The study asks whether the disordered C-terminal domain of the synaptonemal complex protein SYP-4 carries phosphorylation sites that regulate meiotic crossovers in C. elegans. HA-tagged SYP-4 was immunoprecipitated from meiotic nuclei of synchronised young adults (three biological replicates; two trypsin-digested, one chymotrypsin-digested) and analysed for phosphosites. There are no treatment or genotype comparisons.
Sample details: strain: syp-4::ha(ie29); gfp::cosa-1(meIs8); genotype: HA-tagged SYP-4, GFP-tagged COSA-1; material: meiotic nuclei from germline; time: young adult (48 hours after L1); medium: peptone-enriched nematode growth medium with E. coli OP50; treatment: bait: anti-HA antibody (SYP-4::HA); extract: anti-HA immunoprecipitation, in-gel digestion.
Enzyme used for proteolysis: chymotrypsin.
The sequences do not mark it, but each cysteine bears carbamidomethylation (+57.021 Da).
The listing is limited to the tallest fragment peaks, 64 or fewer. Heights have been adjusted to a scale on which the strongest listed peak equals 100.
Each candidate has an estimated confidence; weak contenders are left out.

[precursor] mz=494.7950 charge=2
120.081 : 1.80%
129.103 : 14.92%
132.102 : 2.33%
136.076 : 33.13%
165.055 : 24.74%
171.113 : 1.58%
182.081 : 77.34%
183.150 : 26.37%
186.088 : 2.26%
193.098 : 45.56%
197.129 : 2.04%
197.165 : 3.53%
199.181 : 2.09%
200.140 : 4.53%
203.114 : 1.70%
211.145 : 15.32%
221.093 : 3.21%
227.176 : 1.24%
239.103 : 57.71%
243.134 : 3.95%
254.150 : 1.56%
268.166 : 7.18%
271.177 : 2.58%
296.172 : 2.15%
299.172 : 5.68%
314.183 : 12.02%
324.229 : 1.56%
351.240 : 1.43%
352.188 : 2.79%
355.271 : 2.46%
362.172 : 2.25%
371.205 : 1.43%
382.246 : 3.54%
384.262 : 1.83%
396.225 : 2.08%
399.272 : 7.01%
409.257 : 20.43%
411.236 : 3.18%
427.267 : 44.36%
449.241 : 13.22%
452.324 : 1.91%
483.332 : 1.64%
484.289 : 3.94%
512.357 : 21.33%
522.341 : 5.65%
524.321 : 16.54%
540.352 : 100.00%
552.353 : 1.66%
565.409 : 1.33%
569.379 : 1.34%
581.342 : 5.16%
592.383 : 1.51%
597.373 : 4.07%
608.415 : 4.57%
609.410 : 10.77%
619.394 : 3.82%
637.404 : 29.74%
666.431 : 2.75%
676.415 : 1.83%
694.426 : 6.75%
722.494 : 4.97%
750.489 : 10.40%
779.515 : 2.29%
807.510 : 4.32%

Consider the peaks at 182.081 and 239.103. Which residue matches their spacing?
The step is 57.022; glycine (G) has residue mass 57.021 and matches it.

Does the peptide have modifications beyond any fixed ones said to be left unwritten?
Modifications to report: none.

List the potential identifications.
* GGAKLIPIGY | 0.99

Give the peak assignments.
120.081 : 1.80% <?>
129.103 : 14.92% <?>
132.102 : 2.33% <?>
136.076 : 33.13% <immonium Y>
165.055 : 24.74% <?>
171.113 : 1.58% <int(IG)>
182.081 : 77.34% <y1>
183.150 : 26.37% <int(IP-CO)>
186.088 : 2.26% <b3>
193.098 : 45.56% <?>
197.129 : 2.04% <?>
197.165 : 3.53% <?>
199.181 : 2.09% <int(LI-CO)>
200.140 : 4.53% <int(AK)>
203.114 : 1.70% <?>
211.145 : 15.32% <int(IP)>
221.093 : 3.21% <y2-H2O>
227.176 : 1.24% <int(LI)>
239.103 : 57.71% <y2>
243.134 : 3.95% <?>
254.150 : 1.56% <?>
268.166 : 7.18% <int(PIG)>
271.177 : 2.58% <?>
296.172 : 2.15% <b4-H2O>
299.172 : 5.68% <?>
314.183 : 12.02% <b4>
324.229 : 1.56% <int(LIP)>
351.240 : 1.43% <?>
352.188 : 2.79% <y3>
355.271 : 2.46% <int(KLI)>
362.172 : 2.25% <?>
371.205 : 1.43% <?>
382.246 : 3.54% <?>
384.262 : 1.83% <?>
396.225 : 2.08% <?>
399.272 : 7.01% <a5>
409.257 : 20.43% <b5-H2O>
411.236 : 3.18% <?>
427.267 : 44.36% <b5>
449.241 : 13.22% <y4>
452.324 : 1.91% <int(KLIP)>
483.332 : 1.64% <?>
484.289 : 3.94% <?>
512.357 : 21.33% <a6>
522.341 : 5.65% <b6-H2O>
524.321 : 16.54% <?>
540.352 : 100.00% <b6>
552.353 : 1.66% <?>
565.409 : 1.33% <?>
569.379 : 1.34% <?>
581.342 : 5.16% <?>
592.383 : 1.51% <?>
597.373 : 4.07% <?>
608.415 : 4.57% <?>
609.410 : 10.77% <a7>
619.394 : 3.82% <b7-H2O>
637.404 : 29.74% <b7>
666.431 : 2.75% <?>
676.415 : 1.83% <?>
694.426 : 6.75% <?>
722.494 : 4.97% <a8>
750.489 : 10.40% <b8>
779.515 : 2.29% <a9>
807.510 : 4.32% <b9>

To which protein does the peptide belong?
Probable elongation factor 1-beta/1-delta 1 (eef-1B.1, P34460), residues 160 to 169; the same sequence is also encoded elsewhere (other genes: 1).